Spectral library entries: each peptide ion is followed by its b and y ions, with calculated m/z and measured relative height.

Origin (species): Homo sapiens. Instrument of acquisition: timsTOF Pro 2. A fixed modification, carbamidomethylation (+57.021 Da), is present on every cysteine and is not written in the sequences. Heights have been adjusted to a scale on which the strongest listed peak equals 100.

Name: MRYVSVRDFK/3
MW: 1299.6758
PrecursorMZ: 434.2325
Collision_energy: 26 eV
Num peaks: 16
288.149 37 b2
294.181 18 y2
319.160 40 b5++
409.208 31 y3
446.745 100 b7++
451.212 29 b3
504.258 93 b8++
507.274 43 y8++
550.281 31 b4
565.309 21 y4
577.792 42 b9++
637.313 24 b5
664.378 35 y5
736.381 20 b6
751.410 18 y6
850.478 22 y7

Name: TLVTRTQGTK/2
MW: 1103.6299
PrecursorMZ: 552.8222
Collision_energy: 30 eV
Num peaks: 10
305.182 100 y3
433.241 45 y4
534.288 70 y5
690.389 60 y6
791.437 53 y7
800.462 35 b7
857.484 45 b8
890.505 45 y8
958.532 95 b9
1003.589 52 y9

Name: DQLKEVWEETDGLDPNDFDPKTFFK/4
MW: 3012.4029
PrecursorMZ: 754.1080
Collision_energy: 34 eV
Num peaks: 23
357.177 65 b3
384.226 92 y6++
514.756 100 b8++
579.277 66 b9++
614.314 60 b5
629.801 66 b10++
678.335 62 y11++
713.383 49 b6
735.849 67 y12++
767.445 13 y6
820.901 77 y14++
829.881 59 b14++
878.407 68 b15++
878.415 55 y15++
882.472 46 y7
899.462 25 b7
928.939 81 y16++
993.460 75 y17++
1028.505 15 b8
1057.981 34 y18++
1157.547 8 b9
1355.663 25 y11
1449.695 16 y24++

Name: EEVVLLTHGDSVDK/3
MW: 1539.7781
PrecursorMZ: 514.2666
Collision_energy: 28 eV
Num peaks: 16
259.092 18 b2
262.140 33 y2
379.177 51 y7++
429.701 39 y8++
448.240 13 y4
457.229 10 b4
486.243 53 y9++
542.785 100 y10++
563.267 30 y5
592.320 42 y11++
620.289 30 y6
641.854 27 y12++
757.348 42 y7
858.395 14 y8
971.479 25 y9
1084.563 16 y10

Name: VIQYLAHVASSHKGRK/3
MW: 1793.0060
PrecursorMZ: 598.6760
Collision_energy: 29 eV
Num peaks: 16
341.218 49 b3
485.283 49 y9++
504.282 42 b4
553.812 13 y10++
589.331 59 y11++
645.873 67 y12++
712.421 41 y6
727.405 100 y13++
791.434 94 y14++
799.453 35 y7
824.458 24 b15++
847.976 53 y15++
870.490 23 y8
969.559 33 y9
995.567 41 b9
1106.618 29 y10